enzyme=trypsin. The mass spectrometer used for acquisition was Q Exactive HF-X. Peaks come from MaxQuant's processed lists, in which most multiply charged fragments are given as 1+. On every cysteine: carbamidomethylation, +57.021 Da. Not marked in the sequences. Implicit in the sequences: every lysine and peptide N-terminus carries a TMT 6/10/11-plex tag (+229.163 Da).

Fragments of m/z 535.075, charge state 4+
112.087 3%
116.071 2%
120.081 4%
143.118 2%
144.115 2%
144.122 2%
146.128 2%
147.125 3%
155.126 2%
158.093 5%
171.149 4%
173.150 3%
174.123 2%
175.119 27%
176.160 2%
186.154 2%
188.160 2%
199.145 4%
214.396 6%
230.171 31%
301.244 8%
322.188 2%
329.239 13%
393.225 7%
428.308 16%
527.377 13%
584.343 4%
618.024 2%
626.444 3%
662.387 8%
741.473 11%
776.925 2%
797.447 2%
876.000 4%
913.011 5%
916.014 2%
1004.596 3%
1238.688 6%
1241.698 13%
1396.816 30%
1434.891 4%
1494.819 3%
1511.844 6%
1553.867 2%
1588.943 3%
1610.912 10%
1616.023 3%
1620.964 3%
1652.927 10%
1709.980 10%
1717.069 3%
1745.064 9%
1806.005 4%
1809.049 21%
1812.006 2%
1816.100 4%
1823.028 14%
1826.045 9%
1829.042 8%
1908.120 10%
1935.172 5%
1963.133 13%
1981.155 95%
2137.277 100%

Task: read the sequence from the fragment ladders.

Precursor neutral mass is 2136.271 Da (m/z 535.075, charge state 4+).

y-ion series, C-terminus onward, starting at 19.018 (water plus a proton):
y1 175.119: +156.101 = R
y2 322.188: +147.069 = F
y3 393.225: +71.037 = A
y 1396.816: +1003.591 = unidentified residues
y 1511.844: +115.028 = D
y 1610.912: +99.068 = V
y 1709.980: +99.068 = V
y 1809.049: +99.069 = V
Going from the last y ion to the whole peptide (MH+): 328.23 = V with the terminal +229.16

b series, N-terminal end first, starting from the mass of a proton (1.007):
b1 329.239: +328.232 = V with the terminal +229.16
b2 428.308: +99.069 = V
b3 527.377: +99.069 = V
b4 626.444: +99.067 = V
b5 741.473: +115.029 = D
b 1616.023: +874.550 = unidentified residues
b 1745.064: +129.041 = E
b 1816.100: +71.036 = A
From the final b ion to the whole peptide (MH+ minus water): 303.17 = a mass that would fit F + R

These singly charged ions give only part of the sequence: VVVVD<874.550>EAFR.

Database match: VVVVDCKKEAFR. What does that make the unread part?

The gap of 874.550 is C[+57.0215]K[+229.1629]K[+229.1629], calculated 874.546.
The whole peptide comes to 2136.270 Da, against 2136.271 measured.

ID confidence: confident, 99%
Assignments:
175.119  y(1)
322.188  y(2)
393.225  y(3)
1396.816  y(7)
1511.844  y(8)
1610.912  y(9)
1709.980  y(10)
1809.049  y(11)
329.239  b(1)
428.308  b(2)
527.377  b(3)
626.444  b(4)
741.473  b(5)
1616.023  b(8)
1745.064  b(9)
1816.100  b(10)
158.093  y(1)-NH3
1494.819  y(8)-NH3
797.447  y(9)-NH3(2+)
301.244  a(1)
1717.069  a(9)
2137.277  precursor
1004.596  int(CKKE)
112.087  imm R-NH3
120.081  imm F
230.171  whole tag